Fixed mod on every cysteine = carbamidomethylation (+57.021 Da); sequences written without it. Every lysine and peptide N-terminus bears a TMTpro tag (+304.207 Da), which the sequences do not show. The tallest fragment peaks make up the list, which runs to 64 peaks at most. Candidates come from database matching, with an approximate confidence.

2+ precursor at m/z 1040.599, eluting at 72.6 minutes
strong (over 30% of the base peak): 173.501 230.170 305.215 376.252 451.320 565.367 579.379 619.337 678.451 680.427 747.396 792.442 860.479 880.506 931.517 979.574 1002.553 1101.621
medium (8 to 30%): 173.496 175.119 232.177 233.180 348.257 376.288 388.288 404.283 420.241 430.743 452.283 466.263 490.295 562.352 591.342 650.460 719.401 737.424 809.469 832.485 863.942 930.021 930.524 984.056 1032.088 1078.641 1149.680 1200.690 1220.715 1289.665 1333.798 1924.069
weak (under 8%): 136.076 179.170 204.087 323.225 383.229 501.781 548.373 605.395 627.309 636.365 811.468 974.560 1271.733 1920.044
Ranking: {"ANEQLAAVVAETQK": 0.99}
Elemental formula: C78[13C]14H156N20[15N]4O29
Matched intensity: 65%
Cleavages seen: 13 of 13
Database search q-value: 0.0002
Protein: Arginase-1 (Arg1, P07824)
Precursor neutral mass: 2079.183 Da
Order taken from the database: none
Interpreted peaks: 451.32 is y1; 747.40 is b4; 1002.55 is b7; 931.52 is b6; 305.22 is intact tag; 860.48 is b5; 880.51 is y5; 376.25 is b1; 680.43 is y3; 1101.62 is b8; 619.34 is b3; 979.57 is y6; 579.38 is y2; 792.44 is y4-NH3; 1200.69 is b9; 490.30 is b2; 809.47 is y4; 1149.68 is y8; 1078.64 is y7; 1220.72 is y9; 832.49 is a5; 348.26 is a1; 719.40 is a4; 591.34 is a3; 562.35 is y2-NH3; 1333.80 is y10; 1032.09 is prec-NH3²⁺; 974.56 is a7; 1271.73 is b10

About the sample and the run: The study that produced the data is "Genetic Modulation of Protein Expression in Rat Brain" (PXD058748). Sample organism: Rattus norvegicus. Experimental condition: material: whole brain. Cleavage enzyme: trypsin. Measured on Orbitrap Fusion (HCD).